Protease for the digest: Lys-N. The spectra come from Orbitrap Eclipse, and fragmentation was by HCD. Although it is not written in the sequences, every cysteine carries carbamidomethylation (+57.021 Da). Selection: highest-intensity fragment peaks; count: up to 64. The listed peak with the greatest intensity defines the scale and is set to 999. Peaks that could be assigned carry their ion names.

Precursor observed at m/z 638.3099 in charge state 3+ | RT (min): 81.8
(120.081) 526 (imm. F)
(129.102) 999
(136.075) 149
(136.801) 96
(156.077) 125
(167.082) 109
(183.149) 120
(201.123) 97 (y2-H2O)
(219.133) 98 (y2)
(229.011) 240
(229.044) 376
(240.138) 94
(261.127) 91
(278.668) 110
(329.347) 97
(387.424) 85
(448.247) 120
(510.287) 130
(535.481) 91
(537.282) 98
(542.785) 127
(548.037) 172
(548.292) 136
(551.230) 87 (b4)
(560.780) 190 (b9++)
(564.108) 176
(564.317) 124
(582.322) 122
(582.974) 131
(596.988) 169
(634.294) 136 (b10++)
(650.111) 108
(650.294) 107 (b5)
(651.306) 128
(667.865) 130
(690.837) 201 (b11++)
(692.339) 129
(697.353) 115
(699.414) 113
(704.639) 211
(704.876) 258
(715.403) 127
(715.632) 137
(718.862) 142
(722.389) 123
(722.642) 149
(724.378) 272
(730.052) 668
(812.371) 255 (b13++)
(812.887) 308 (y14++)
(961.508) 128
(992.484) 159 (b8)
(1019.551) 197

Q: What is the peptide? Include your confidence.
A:
1) KCFDVKDVQM(ox)LQDAIS	secure

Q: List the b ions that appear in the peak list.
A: b4, b5, b8, b9, b10, b11 and b13.